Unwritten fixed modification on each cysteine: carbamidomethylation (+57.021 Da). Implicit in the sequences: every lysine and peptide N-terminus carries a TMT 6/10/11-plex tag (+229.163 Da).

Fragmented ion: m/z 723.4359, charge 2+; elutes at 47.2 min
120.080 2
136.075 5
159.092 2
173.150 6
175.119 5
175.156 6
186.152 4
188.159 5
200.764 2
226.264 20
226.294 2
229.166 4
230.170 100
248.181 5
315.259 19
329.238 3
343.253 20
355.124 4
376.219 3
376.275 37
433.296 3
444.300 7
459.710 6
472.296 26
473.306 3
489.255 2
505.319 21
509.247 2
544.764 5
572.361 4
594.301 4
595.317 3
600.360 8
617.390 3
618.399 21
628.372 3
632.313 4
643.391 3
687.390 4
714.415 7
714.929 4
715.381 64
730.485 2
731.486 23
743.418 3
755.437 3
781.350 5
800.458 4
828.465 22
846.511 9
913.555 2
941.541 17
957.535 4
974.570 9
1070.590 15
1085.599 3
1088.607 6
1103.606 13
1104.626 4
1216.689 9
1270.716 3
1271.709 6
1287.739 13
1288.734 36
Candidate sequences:
  LEQDILEK [0.99]
Modified residues: only the fixed ones
Calculated mass: 1444.8543 Da
Mass error: +2.0 ppm
Matched intensity: 66%
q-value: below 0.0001
Organism: Homo sapiens
Measured neutral mass: 1444.857 Da
Matched peaks: y_1 at 376.28, y_2 at 505.32, y_3 at 618.40, y_4 at 731.49, y_5 at 846.51, y_6 at 974.57, y_7 at 1103.61, b_1 at 343.25, b_2 at 472.30, b_3 at 600.36, b_4 at 715.38, b_5 at 828.47, b_6 at 941.54, b_7 at 1070.59, y_6-17 at 957.54, y_7-18 at 1085.60, a_1 at 315.26, a_2 at 444.30, a_3 at 572.36, a_4 at 687.39, a_6 at 913.56, tag ion at 230.17

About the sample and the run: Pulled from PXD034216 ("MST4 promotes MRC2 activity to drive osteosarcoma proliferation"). The sample under study is from Homo sapiens. Sample conditions: strain: SaOS-2; material: osteosarcoma cells; tmt mix: MST4 overexpression and empty vector control, three replicates each. Protein digestion was performed with trypsin. Instrument used: Orbitrap Fusion. Fragmentation used: HCD.